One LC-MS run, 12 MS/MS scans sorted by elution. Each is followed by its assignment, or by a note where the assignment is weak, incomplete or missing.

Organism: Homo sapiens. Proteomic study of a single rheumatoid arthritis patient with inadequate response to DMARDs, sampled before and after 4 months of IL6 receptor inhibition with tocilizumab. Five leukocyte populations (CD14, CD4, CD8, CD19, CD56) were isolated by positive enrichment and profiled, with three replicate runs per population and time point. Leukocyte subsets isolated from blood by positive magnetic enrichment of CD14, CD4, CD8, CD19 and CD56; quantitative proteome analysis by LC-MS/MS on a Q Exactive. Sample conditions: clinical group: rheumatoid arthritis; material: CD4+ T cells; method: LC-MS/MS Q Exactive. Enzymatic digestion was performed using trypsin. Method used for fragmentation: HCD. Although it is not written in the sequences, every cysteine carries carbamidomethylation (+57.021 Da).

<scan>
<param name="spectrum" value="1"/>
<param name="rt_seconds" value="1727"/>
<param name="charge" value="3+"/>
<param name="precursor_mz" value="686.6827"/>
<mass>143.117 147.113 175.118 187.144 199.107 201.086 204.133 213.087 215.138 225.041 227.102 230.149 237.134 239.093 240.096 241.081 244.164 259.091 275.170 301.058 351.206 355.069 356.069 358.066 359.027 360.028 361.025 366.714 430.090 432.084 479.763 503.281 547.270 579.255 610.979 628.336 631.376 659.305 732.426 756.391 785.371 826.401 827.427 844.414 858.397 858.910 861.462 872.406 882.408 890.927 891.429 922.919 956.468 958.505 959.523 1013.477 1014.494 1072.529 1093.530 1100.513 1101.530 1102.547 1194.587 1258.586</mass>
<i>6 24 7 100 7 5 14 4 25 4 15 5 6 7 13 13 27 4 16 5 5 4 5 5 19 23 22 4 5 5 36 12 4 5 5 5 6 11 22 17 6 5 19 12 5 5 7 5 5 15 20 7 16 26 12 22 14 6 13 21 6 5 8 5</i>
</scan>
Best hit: LDIREEAEGSPETKVEAGK
Match probability: 0.99
Other contenders: n/a
Chemical formula: C86H144N24O34; Matched intensity: 35%; Measured neutral mass: 2057.026 Da; Order taken from the database: L1-I3, R4-E6, V15-E16
Interpreted peaks:
y1	147.11
y2	204.13
y3	275.17
y5	503.28
y6	631.38
y7	732.43
y7^2	366.71
y8	861.46
y9	958.51
y9^2	479.76
y16^2	858.91
b6	756.39
b7	827.43
b8	956.47
b9	1013.48
b10	1100.51
a10	1072.53

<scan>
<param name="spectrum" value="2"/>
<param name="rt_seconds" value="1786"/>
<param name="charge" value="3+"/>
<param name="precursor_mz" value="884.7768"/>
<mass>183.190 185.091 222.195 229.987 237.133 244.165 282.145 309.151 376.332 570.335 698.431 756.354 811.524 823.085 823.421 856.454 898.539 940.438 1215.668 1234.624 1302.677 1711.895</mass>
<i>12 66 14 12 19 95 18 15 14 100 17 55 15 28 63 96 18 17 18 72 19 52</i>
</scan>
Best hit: SPPPQTSSSAPPNTSSTESLKPLANR at M+1
Match probability: 0.75
Other contenders: SPPPQ(+0.98)TSSSAPPNTSSTESLKPLANR, probability 0.15
Measured neutral mass: 2651.309 Da (M+1 peak)
Interpreted peaks (first sequence):
y5	570.34
y6	698.43
y7	811.52
y8	898.54
y11	1215.67
y16	1711.90
y16^2	856.45
y24^3	823.09
b2	185.09
b3	282.15
b10	940.44
y24^3 iso1	823.42

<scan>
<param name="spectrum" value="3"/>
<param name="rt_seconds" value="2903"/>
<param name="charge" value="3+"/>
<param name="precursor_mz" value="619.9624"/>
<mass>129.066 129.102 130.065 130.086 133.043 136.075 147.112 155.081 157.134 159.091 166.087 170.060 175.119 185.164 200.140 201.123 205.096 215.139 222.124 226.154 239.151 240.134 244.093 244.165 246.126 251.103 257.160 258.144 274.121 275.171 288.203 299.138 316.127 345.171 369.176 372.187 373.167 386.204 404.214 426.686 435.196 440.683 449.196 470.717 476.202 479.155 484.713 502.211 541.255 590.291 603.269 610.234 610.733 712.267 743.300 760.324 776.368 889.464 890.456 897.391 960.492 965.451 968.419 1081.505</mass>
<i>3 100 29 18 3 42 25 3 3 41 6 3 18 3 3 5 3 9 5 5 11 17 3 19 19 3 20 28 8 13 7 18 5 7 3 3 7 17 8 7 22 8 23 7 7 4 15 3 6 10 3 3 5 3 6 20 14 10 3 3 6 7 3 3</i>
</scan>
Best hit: KQDWSDHAIWWEQK at M+1
Match probability: 0.90
Other contenders: n/a
Chemical formula: C86H117N23O24; Matched intensity: 62%; Measured neutral mass: 1856.865 Da (M+1 peak); Order taken from the database: K1-Q2, W4-D6
Interpreted peaks:
y1	147.11
y2	275.17
y3	404.21
y4	590.29
y5	776.37
y7	960.49
b2	257.16
b3	372.19
b6	760.32
b7	897.39
b7^2	449.20
b8	968.42
b8^2	484.71
b9	1081.51
b9^2	541.26
y1-18	129.10
y1-17	130.09
y2-17	258.14
y3-18	386.20
b2-18	239.15
b2-17	240.13
b6-17	743.30
b7-17^2	440.68
b8-17^2	476.20
int. QD	244.09
int. WS	274.12
int. WE	316.13
int. WW-28	345.17
int. WW	373.17
int. WWE	502.21
Imm-W	159.09

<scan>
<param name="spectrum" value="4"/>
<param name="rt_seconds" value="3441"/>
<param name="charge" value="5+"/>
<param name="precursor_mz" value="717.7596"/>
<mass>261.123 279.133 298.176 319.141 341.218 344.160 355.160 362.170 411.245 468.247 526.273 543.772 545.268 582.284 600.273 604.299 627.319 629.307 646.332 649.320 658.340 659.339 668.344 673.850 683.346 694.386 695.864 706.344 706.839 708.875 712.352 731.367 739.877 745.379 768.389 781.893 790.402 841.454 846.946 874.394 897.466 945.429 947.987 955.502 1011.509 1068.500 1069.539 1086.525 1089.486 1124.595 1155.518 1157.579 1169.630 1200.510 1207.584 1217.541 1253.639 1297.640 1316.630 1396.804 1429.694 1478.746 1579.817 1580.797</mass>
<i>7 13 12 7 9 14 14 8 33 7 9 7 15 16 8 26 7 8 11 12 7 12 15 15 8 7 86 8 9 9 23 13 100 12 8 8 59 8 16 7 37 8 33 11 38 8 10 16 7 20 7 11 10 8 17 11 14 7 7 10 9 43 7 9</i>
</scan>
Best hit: IVQTYHVNMAGTNPYTTITPQEINGKWDHVR at M+1
Match probability: 0.90
Other contenders: n/a
Chemical formula: C159H243N45O48S; Matched intensity: 62%; Measured neutral mass: 3583.762 Da (M+1 peak); Order taken from the database: I1-Q3, T4-V7, G11-N13, P14-Y15, P20-Q21, G25-K26, H29-R31
Interpreted peaks:
y3	411.25
y4	526.27
y5	712.35
y7	897.47
y8	1011.51
y9	1124.60
y10	1253.64
y10^2	627.32
y12	1478.75
y12^2	739.88
y13^2	790.40
y14^2	846.95
y16^2	947.99
b3	341.22
b7	841.45
b8	955.50
b9	1086.53
b9^2	543.77
b10	1157.58
b13	1429.69
y12-17^2	731.37
y13-17^2	781.89
y18-17^2	1069.54
b12-18	1297.64
b12-18^2	649.32
b13-18^2	706.34
b13-17^2	706.84
int. PY	261.12
int. PYT-18	344.16
int. PQE	355.16
int. PYT	362.17
int. PQEI	468.25
int. PQEIN	582.28

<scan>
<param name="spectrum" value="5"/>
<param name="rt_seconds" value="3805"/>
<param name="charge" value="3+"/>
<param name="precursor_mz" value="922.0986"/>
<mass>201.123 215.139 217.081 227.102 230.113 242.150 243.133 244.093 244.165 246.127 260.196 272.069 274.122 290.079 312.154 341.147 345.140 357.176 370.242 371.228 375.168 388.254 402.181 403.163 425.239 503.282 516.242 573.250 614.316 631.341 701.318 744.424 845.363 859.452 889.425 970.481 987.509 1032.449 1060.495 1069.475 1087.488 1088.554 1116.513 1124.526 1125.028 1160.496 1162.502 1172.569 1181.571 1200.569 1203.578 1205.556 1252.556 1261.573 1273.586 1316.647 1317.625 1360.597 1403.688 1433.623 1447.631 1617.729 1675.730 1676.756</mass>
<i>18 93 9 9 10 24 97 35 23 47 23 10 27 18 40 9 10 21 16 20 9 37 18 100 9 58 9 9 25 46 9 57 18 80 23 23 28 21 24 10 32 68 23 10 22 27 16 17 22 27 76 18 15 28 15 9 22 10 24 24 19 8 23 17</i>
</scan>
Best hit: IECLQGDRDLCSLDTQDLQDQLK at M+1
Match probability: 0.90
Other contenders: n/a
Chemical formula: C112H187N33O44S2; Matched intensity: 78%; Measured neutral mass: 2763.274 Da (M+1 peak); Order taken from the database: I1-E2, D7-D9, L22-K23
Interpreted peaks:
y2	260.20
y3	388.25
y4	503.28
y5	631.34
y6	744.42
y7	859.45
y8	987.51
y9	1088.55
y10	1203.58
y11	1316.65
y12	1403.69
y18^2	1060.50
y19^2	1124.53
b2	243.13
b3	403.16
b4	516.24
b6	701.32
b9	1087.49
b10	1200.57
b11	1360.60
b12	1447.63
b14	1675.73
b21^2	1252.56
y3-18	370.24
y3-17	371.23
y5-17	614.32
y8-17	970.48
y20-17^2	1172.57
b9-18	1069.48
a2	215.14
a3	375.17
int. SL	201.12
int. DT	217.08
int. TQ	230.11
int. LQ	242.15
int. QD	244.09
int. CL-28	246.13
int. EC-18	272.07
int. CL	274.12
int. EC	290.08
int. DTQ	345.14
int. QDL	357.18
int. CLQ	402.18
y19^2 iso1	1125.03

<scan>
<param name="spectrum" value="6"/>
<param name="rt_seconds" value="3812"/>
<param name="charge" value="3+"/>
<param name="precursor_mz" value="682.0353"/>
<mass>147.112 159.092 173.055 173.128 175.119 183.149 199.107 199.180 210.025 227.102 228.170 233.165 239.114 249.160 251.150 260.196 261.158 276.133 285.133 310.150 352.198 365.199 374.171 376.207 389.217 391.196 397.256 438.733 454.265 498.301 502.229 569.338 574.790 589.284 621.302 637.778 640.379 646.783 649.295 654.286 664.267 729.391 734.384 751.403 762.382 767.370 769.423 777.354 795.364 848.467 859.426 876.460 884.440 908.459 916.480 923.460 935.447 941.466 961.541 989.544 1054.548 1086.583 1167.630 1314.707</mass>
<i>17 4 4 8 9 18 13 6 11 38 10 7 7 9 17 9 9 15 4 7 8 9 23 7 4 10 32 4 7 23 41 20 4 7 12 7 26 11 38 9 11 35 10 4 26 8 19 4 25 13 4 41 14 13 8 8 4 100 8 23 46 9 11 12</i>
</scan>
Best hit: KVPEFQFLIGDEAATHLK at M+1
Match probability: 0.90
Other contenders: n/a
Chemical formula: C95H147N23O27; Matched intensity: 79%; Measured neutral mass: 2043.084 Da (M+1 peak); Order taken from the database: K1-V2, P3-E4, F5-Q6
Interpreted peaks:
y1	147.11
y2	260.20
y3	397.26
y4	498.30
y5	569.34
y6	640.38
y7	769.42
y8	884.44
y9	941.47
y10	1054.55
y11	1167.63
y12	1314.71
y16^2	908.46
b2	228.17
b4	454.27
b6	729.39
b6^2	365.20
b7	876.46
b7^2	438.73
b8	989.54
y7-18	751.40
y7-18^2	376.21
y9-18	923.46
b7-17	859.43
a7	848.47
a8	961.54
int. GD	173.06
int. PE-28	199.11
int. PE	227.10
int. FL-28	233.17
int. TH	239.11
int. HL	251.15
int. FL	261.16
int. FQ	276.13
int. ATH	310.15
int. THL	352.20
int. PEF	374.17
int. QFL	389.22
int. PEFQ	502.23
int. PEFQF	649.30
int. PEFQFL	762.38

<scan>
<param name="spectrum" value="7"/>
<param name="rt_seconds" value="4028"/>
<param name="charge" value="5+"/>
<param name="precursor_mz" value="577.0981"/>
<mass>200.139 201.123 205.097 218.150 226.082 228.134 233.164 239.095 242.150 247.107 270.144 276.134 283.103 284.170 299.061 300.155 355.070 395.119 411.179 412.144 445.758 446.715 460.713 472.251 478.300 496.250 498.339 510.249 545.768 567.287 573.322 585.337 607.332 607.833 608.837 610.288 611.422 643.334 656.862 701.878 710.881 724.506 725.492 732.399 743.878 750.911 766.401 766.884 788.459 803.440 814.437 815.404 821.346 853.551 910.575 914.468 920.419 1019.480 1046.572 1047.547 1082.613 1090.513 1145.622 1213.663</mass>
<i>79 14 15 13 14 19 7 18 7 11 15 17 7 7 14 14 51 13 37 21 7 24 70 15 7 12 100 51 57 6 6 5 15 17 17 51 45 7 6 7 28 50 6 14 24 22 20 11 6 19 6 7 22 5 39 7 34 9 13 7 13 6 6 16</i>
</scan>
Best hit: DRHPEEGVVAELQGFAVDKAFLTSHK at M+1
Match probability: 0.90
Other contenders: n/a
Chemical formula: C128H198N36O40; Matched intensity: 41%; Measured neutral mass: 2880.454 Da (M+1 peak); Order taken from the database: D1-H3, P4-G7, L12-Q13, G14-F15, D18-K19, T23-S24, H25-K26
Interpreted peaks:
y2	284.17
y4	472.25
y5	585.34
y6	732.40
y7	803.44
y9	1046.57
y10	1145.62
y10^2	573.32
y11^2	608.84
y13^2	710.88
b3^2	205.10
b7	821.35
b7^2	411.18
b8	920.42
b8^2	460.71
b9	1019.48
b9^2	510.25
b10	1090.51
b10^2	545.77
b11^2	610.29
y13-18^2	701.88
y14-17^2	766.40
int. GFA	276.13
int. VAE	300.16

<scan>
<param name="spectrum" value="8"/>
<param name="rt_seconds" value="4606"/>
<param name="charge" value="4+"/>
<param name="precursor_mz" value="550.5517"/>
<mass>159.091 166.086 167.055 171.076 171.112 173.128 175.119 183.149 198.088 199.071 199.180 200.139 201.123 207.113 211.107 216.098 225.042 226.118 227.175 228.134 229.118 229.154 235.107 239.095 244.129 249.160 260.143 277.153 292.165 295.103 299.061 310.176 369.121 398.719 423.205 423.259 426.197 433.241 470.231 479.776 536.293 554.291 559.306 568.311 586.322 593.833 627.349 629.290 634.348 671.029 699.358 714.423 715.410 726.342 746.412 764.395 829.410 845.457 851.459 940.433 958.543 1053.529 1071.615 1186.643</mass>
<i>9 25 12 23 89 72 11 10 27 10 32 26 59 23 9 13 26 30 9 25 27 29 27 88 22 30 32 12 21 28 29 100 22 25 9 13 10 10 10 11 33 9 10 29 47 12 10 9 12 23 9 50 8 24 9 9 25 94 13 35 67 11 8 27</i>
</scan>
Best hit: AVQSLDKNGVDLLMKYIYK at M+1
Match probability: 0.80
Other contenders: AVQSLDKN(+0.98)GVDLLMKYIYK, probability 0.05
The 1 Da shift has two readings: isotope or deamidation.
Measured neutral mass: 2198.178 Da (M+1 peak)
Interpreted peaks (first sequence):
y2	310.18
y3	423.26
y4	586.32
y5	714.42
y6	845.46
y7	958.54
y7^2	479.78
y8	1071.62
y9	1186.64
y9^2	593.83
b2	171.11
y2-18	292.17
y4-18	568.31
int. MKY	423.21
int. LMKY	536.29

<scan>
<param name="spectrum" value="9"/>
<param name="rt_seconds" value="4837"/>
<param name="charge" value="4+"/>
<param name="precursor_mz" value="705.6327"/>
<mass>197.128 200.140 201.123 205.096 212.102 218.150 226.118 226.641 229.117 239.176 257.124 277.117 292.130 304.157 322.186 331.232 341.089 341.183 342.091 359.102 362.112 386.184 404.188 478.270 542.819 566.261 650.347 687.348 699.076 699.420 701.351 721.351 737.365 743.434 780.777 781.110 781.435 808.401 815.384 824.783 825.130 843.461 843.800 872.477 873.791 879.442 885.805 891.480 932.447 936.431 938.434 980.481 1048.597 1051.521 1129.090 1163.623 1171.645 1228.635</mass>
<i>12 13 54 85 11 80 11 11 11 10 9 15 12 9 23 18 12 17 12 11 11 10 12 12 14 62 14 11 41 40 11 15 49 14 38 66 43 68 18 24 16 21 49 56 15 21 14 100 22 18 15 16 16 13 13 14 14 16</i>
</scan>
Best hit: FGSGMNMGRINEILSNALKRGEIIAK
Match probability: 0.90
Other contenders: n/a
Chemical formula: C121H207N37O36S2; Matched intensity: 44%; Measured neutral mass: 2818.502 Da; Order taken from the database: G4-M5, N6-M7, G8-I23, A25-K26
Interpreted peaks:
y2	218.15
y3	331.23
y19^3	699.08
y21^3	780.78
y23^3	843.46
y24^3	872.48
y25^3	891.48
b2	205.10
b3	292.13
y2-18	200.14
y2-17	201.12
y21^3 iso1	781.11
y23^3 iso1	843.80

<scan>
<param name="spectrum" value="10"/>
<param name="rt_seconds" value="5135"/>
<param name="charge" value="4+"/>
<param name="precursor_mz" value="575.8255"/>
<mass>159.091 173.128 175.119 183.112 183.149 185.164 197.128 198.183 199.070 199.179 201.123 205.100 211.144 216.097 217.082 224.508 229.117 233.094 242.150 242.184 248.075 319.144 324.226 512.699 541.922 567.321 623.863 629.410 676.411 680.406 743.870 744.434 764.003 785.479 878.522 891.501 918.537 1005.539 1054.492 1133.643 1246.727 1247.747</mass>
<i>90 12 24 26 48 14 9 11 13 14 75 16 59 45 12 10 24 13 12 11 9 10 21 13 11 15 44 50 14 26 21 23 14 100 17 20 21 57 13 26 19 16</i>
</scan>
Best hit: LDTSQWPLLLKNFDKLNVR
Match probability: 0.99
Other contenders: n/a
Chemical formula: C106H170N28O29; Matched intensity: 75%; Measured neutral mass: 2299.273 Da; Order taken from the database: L1-D2, T3-Q5, P7-L8, K15-V18
Interpreted peaks:
y1	175.12
y5	629.41
y6	744.43
y7	891.50
y8	1005.54
y9	1133.64
y9^2	567.32
y10	1246.73
y10^2	623.86
y11^2	680.41
y13^2	785.48
y14^2	878.52
b2	229.12
a2	201.12
int. PL-28	183.15
int. DT-18	199.07
int. PL	211.14
int. SQ	216.10
int. DT	217.08
int. LK	242.18
int. PLL	324.23
Imm-W	159.09

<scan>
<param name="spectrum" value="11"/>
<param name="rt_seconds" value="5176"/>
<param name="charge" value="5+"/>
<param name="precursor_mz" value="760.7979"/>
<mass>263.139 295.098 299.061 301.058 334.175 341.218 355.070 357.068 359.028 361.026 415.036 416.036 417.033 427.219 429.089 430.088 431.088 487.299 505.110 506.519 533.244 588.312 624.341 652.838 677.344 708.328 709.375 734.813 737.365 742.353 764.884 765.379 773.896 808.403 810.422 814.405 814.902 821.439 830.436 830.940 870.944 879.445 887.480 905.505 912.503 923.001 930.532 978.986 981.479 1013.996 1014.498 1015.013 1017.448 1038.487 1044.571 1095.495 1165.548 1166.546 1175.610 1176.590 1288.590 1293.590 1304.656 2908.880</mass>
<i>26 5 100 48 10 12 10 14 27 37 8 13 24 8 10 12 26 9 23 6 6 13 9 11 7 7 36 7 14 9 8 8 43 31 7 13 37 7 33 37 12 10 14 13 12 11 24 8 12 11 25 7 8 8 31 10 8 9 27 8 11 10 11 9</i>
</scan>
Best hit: IVKPNGEKPDEFESGISQALLELEMNSDLKAQLR at M+1
Match probability: 0.80
Other contenders: IVKPNGEKPDEFESGISQ(+0.98)ALLELEMNSDLKAQLR, probability 0.10
The 1 Da shift has two readings: isotope or deamidation.
Measured neutral mass: 3798.953 Da (M+1 peak)
Interpreted peaks (first sequence):
y4	487.30
y8	930.53
y9	1044.57
y10	1175.61
y10^2	588.31
y11	1304.66
y11^2	652.84
y12^2	709.38
y13^2	773.90
y14^2	830.44
b15^2	814.41
b16^2	870.94
b19^2	1014.00
y13-18^2	764.88
y13-17^2	765.38
y14-18^2	821.44
b15^2 iso1	814.90
y14^2 iso1	830.94
b19^2 iso1	1014.50

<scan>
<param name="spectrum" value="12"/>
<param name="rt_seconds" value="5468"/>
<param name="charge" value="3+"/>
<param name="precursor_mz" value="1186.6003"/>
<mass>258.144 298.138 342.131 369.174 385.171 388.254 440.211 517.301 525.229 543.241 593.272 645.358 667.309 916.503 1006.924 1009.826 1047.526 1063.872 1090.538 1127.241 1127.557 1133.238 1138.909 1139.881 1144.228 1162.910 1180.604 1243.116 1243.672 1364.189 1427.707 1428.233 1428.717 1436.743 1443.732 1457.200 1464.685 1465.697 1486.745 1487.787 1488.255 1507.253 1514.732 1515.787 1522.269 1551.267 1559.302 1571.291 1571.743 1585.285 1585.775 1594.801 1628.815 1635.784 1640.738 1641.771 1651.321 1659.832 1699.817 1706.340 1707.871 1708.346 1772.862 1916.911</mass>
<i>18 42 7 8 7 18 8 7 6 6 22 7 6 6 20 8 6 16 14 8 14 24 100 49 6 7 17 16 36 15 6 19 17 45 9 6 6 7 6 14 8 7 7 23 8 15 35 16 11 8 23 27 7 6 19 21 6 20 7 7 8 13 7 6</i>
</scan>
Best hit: AAPEASGTPSSDAVSRLEEEMRKLQATVQELQK at M+1
Match probability: 0.90
Other contenders: n/a
Chemical formula: C148H250N44O55S; Matched intensity: 49%; Measured neutral mass: 3556.779 Da (M+1 peak); Order taken from the database: P3-E4, G7-T8, P9-D12, A13-Q25, A26-V28, L31-K33
Interpreted peaks:
y3	388.25
y4	517.30
y5	645.36
y8	916.50
y21^2	1243.67
y25^2	1436.74
y27^2	1515.79
y28^2	1559.30
y29^2	1594.80
y31^2	1707.87
y31^3	1138.91
b4	369.17
b5	440.21
b30^2	1585.29
y2-17	258.14
y25-17^2	1428.23
y27-17^2	1507.25
b8-18	667.31
parent-17^3	1180.60
int. APE	298.14
int. PEAS	385.17
int. PEASGT	543.24
b30^2 iso1	1585.78